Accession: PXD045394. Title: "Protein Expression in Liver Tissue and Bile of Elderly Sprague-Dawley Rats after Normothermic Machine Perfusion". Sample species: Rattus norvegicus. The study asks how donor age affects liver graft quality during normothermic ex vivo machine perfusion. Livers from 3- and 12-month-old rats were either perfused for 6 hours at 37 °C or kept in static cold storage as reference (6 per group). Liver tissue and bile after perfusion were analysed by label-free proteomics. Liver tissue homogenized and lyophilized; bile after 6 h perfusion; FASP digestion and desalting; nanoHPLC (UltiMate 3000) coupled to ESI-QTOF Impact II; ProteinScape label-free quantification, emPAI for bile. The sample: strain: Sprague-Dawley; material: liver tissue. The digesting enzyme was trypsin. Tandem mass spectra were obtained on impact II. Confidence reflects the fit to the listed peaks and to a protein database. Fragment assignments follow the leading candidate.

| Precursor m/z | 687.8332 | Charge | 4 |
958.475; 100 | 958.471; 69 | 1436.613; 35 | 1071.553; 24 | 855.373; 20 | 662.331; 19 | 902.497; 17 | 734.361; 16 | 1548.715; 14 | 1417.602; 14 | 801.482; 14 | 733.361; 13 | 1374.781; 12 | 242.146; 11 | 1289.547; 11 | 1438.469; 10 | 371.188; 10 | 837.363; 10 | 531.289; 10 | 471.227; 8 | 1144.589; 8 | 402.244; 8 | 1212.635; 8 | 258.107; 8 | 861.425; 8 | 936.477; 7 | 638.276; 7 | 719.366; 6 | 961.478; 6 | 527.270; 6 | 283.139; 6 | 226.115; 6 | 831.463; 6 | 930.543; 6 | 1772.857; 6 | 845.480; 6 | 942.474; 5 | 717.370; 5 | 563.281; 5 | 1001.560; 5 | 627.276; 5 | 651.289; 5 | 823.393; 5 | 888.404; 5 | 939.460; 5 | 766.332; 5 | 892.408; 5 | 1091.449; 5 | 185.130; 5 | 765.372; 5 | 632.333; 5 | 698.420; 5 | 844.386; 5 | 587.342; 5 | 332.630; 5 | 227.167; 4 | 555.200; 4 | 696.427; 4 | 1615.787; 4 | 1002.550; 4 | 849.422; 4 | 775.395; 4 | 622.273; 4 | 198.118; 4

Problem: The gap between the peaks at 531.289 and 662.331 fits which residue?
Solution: Spacing 131.042 -> methionine (M), residue mass 131.040.

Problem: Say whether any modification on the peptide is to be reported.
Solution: No, there is none to report.

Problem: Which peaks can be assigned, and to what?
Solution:
258.107,b(2)+
283.139,int. GQP
402.244,y(3)+
471.227,y(8)-NH3++
527.270,y(9)-H2O++
531.289,y(4)+
662.331,y(5)+
733.361,y(6)+
837.363,b(7)-H2O+
844.386,y(7)-NH3+
855.373,b(7)+
861.425,y(7)+
958.475,y(8)+
1071.553,y(9)+
1289.547,b(11)+
1436.613,b(12)+
1772.857,b(15)-H2O+

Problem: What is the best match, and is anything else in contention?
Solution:
- EQQHFGQPSSYFLQLPQAMELNR	very high, 99%

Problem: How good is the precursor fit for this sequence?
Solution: The calculated m/z is 687.8354, so the error is -3.2 ppm.